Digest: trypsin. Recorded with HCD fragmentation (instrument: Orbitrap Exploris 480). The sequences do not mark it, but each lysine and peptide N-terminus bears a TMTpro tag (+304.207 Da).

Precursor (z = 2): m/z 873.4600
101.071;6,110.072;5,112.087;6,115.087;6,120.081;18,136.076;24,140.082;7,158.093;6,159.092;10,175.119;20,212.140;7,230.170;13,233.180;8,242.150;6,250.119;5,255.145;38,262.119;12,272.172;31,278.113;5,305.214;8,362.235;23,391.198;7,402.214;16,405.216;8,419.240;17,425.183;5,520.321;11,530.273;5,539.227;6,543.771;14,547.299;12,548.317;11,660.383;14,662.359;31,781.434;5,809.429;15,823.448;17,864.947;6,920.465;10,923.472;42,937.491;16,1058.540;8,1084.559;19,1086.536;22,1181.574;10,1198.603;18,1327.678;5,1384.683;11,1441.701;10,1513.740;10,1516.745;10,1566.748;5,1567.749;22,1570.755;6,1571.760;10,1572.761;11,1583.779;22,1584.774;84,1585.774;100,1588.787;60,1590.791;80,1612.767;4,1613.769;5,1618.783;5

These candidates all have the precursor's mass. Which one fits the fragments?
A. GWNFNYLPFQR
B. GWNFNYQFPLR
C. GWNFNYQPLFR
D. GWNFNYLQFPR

The answer is D. b and y ions that find a matching peak: 14 for A, 13 for B, 13 for C and 17 for D.

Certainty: 0.99
Peak annotations: 101.071 immonium Q, 112.087 immonium R-NH3, 120.081 immonium F, 136.076 immonium Y, 158.093 y1-NH3, 159.092 immonium W, 175.119 y1, 242.150 internal LQ, 250.119 internal NY-CO, 255.145 y2-NH3, 262.119 internal NF, 272.172 y2, 278.113 internal NY, 305.214 whole tag, 362.235 b1, 391.198 internal NYL, 402.214 y3-NH3, 405.216 internal YLQ, 419.240 y3, 425.183 internal FNY, 520.321 a2, 530.273 y4-NH3, 539.227 internal NFNY, 547.299 y4, 548.317 b2, 660.383 y5, 662.359 b3, 781.434 a4, 809.429 b4, 823.448 y6, 864.947 precursor-NH3++, 920.465 y7-NH3, 923.472 b5, 937.491 y7, 1058.540 a6, 1084.559 y8, 1086.536 b6, 1181.574 y9-NH3, 1198.603 y9, 1327.678 b8, 1384.683 y10